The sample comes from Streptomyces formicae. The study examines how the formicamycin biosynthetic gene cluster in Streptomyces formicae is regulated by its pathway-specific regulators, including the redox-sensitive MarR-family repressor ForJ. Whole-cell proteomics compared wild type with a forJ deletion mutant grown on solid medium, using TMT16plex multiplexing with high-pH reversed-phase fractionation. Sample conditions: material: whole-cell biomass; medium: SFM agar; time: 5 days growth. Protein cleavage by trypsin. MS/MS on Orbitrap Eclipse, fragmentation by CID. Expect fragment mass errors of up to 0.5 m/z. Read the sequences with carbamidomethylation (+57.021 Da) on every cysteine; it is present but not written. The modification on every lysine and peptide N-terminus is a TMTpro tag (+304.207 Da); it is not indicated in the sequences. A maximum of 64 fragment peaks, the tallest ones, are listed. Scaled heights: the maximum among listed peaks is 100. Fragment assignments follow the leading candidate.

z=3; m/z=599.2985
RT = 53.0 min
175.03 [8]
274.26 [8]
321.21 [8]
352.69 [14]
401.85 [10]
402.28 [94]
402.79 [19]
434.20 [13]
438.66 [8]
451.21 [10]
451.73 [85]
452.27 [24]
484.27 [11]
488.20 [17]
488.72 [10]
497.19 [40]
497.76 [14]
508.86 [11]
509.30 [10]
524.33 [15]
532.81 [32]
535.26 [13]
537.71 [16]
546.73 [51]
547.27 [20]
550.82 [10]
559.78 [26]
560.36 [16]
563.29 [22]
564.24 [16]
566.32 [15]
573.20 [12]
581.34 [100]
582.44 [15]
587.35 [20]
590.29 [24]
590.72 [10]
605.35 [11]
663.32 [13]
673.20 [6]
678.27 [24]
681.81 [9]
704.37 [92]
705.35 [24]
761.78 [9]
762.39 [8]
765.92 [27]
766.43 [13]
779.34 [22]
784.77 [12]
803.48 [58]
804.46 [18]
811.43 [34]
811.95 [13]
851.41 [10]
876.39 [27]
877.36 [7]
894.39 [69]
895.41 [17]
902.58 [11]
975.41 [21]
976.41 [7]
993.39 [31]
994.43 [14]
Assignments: y1 (175.03); y2 (274.26); y3 (434.20); y4 (563.29); y5 (678.27); y6 (779.34); y7 (894.39); y8 (993.39); y8 2+ (497.19); y9 2+ (546.73); b3 (605.35); b4 (704.37); b5 (803.48); b5 2+ (402.28); b6 (902.58); b6 2+ (451.73); b7 2+ (509.30); b8 2+ (559.78); b10 2+ (681.81); b11 2+ (761.78); b12 2+ (811.43); b8-H2O 2+ (550.82); b3-H2O or y10-H2O 2+ (587.35); b4 isotope (705.35); b5 isotope (804.46); y7 isotope (895.41); y8 isotope (994.43)
Sequence: QDGVVVDTDECVR [99%]
Theoretical neutral mass: 1794.8743 Da; Share of listed intensity explained: 57%; Organism: Streptomyces formicae; Neutral mass: 1794.874 Da